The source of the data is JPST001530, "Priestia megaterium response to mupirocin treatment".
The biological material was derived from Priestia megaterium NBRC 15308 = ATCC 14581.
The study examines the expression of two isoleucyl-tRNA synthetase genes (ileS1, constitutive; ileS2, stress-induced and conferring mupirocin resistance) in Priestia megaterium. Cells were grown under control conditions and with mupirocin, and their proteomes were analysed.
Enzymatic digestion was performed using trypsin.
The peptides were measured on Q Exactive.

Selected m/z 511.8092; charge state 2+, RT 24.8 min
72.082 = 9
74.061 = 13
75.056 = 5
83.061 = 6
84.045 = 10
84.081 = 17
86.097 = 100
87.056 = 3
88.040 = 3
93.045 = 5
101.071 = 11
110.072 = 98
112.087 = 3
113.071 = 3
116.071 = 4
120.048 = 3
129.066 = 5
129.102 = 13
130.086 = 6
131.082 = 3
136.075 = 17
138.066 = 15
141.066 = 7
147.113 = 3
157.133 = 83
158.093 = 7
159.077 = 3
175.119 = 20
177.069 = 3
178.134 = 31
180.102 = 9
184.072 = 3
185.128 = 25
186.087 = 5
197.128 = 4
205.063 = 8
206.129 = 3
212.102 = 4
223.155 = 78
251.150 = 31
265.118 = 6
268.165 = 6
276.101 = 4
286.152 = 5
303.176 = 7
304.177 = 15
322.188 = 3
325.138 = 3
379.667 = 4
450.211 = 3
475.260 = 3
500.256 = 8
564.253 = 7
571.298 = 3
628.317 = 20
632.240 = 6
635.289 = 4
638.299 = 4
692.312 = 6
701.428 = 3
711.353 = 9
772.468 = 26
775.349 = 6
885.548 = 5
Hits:
1) HIALLTQAR [95%]
Formula: C45H79N15O12 | Theoretical neutral mass: 1021.6033 Da | Share of listed intensity explained: 63% | Bonds covered: 5 of 8 | Protein: tRNA modification GTPase MnmE (trmE, A0A0B6A840) | Protein positions: 400-408 | Protein's organism: Priestia megaterium | Residues the ladder does not order: T6-A8
Labelled peaks:
mz,ion
86.097,Imm-L/I
110.072,Imm-H
157.133,internal-IA-CO
223.155,a2
251.150,b2
772.468,y7
185.128,internal-IA
175.119,y1
304.177,b3-H2O
74.061,Imm-T
101.071,Imm-Q
84.045,Imm-Q-NH3
158.093,y1-NH3
885.548,y8
701.428,y6
322.188,b3
475.260,y4
112.087,Imm-R-NH3